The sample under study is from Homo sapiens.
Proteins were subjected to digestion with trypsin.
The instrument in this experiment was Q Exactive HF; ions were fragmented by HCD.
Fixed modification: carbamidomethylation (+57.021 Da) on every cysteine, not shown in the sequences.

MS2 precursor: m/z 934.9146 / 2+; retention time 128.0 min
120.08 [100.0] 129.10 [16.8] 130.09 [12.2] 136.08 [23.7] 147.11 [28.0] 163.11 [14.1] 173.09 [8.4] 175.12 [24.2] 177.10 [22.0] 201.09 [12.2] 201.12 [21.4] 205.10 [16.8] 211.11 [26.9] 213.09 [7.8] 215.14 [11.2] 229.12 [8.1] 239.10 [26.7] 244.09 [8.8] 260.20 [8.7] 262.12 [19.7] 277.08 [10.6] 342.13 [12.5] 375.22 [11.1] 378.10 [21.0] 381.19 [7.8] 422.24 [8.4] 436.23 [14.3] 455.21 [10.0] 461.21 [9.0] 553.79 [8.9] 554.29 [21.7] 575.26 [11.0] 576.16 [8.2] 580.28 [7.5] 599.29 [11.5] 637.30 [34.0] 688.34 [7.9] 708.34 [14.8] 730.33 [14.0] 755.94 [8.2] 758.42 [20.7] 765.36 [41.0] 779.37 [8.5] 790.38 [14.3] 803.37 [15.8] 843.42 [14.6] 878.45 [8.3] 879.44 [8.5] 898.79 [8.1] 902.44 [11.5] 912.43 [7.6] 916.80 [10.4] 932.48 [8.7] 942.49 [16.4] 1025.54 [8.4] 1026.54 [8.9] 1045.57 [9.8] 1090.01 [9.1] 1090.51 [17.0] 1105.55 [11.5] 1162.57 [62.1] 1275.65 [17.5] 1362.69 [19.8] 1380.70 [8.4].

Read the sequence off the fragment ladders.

The precursor at m/z 934.9146 with charge 2+ has a neutral mass of 1867.815 Da.

The y ions, taken from the C-terminus, build up from water plus a proton (19.018):
y1 175.12: +156.10 = R
y3 436.23: +261.11 = a gap that may be F + N (this step gives no order)
y4 599.29: +163.06 = Y
y5 730.33: +131.04 = M
y6 843.42: +113.09 = L/I
y7 942.49: +99.07 = V
y8 1105.55: +163.06 = Y
y9 1162.57: +57.02 = G
y10 1275.65: +113.08 = L/I
y11 1362.69: +87.04 = S
The gap from the last y ion to the whole peptide (MH+) is 506.13, which corresponds to an unassigned stretch

Combined: <gap 506.13>SLGYVLMY<gap 261.11>R. These steps give only the mass of each gap. Mass does not tell L from I, so L stands for either.

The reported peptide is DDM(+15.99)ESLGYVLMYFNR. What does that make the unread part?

Gap 506.13 -> DDM(+15.99)E (506.132)
Gap 261.11 -> FN (261.111)
Peptide mass: 1867.812 Da (calculated).

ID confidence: 99%
Ion assignments: 175.12: y1, 436.23: y3, 599.29: y4, 730.33: y5, 843.42: y6, 942.49: y7, 1105.55: y8, 1162.57: y9, 1275.65: y10, 1362.69: y11, 378.10: b3, 576.16: b5-H2O, 120.08: Imm-F, 136.08: Imm-Y